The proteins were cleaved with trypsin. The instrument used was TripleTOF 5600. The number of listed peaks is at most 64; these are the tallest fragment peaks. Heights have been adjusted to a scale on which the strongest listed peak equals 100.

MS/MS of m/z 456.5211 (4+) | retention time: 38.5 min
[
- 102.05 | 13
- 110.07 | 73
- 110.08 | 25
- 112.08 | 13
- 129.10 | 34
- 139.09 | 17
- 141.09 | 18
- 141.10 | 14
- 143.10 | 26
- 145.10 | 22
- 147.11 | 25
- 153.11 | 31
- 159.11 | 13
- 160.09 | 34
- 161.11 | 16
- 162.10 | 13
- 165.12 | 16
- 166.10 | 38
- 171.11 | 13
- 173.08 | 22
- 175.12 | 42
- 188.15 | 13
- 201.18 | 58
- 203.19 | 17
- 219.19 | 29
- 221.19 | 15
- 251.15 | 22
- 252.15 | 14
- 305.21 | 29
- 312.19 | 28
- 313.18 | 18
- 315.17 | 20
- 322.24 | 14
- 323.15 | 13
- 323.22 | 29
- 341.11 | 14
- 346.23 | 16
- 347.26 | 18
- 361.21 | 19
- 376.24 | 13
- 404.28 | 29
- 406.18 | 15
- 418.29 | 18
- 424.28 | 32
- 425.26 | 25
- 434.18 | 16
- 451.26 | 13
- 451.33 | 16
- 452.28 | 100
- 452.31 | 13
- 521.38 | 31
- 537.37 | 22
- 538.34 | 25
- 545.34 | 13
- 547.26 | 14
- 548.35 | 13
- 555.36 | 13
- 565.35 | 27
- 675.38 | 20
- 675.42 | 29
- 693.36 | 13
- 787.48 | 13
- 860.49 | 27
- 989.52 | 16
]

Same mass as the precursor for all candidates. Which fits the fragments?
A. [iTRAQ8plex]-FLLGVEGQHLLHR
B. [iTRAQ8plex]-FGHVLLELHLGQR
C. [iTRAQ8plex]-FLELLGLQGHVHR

Chosen: A ([iTRAQ8plex]-FLLGVEGQHLLHR). Ion matches (b and y): 6 for A, 2 for B and 2 for C.

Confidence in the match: 0.99
Peak assignments:
102.05: immonium E
110.07: immonium H
112.08: immonium R-NH3
175.12: y_1
305.21: cleaved tag
424.28: a_1
425.26: y_3
452.28: b_1
537.37: a_2
538.34: y_4
860.49: y_7
989.52: y_8